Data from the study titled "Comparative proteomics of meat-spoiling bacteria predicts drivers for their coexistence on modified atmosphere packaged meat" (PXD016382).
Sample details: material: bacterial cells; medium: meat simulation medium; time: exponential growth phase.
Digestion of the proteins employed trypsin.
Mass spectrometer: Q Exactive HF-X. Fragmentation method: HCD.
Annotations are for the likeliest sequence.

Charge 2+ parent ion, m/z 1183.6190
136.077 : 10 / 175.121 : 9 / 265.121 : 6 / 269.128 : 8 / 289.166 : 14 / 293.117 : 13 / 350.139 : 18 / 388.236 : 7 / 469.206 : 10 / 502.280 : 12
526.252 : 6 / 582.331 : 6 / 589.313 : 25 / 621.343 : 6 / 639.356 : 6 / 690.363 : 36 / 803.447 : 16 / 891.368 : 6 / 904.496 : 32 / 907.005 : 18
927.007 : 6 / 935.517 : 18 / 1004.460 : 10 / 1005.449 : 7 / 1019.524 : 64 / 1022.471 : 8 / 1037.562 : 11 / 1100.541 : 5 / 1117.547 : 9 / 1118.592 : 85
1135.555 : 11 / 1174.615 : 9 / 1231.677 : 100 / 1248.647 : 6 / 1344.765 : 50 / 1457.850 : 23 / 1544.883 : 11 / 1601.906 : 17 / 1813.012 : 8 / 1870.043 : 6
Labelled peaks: 175.121 is y1 | 289.166 is y2 | 388.236 is y3 | 502.280 is y4 | 589.313 is y5 | 690.363 is y6 | 803.447 is y7 | 904.496 is y8 | 1019.524 is y9 | 1118.592 is y10 | 1231.677 is y11 | 1344.765 is y12 | 1457.850 is y13 | 1544.883 is y14 | 1601.906 is y15 | 1813.012 is y17 | 907.005 is y17++ | 1870.043 is y18 | 935.517 is y18++ | 1037.562 is y20++ | 293.117 is b2 | 350.139 is b3 | 1022.471 is b10 | 1135.555 is b11 | 1248.647 is b12 | 927.007 is y18-NH3++ | 891.368 is b9-H2O | 1004.460 is b10-H2O | 1005.449 is b10-NH3 | 1117.547 is b11-H2O | 265.121 is a2 | 1174.615 is parent-H2O++ | 269.128 is int(GPN) | 582.331 is int(PNGSLI) | 136.077 is imm(Y)
Proposed peptides: {"YEGFGPNGSLIIVDTLTSNVNR": "99%"}
Modifications: none
Intensity explained: 95%
Cleavages seen: 19 of 21
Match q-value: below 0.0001
Observed mass: 2365.223 Da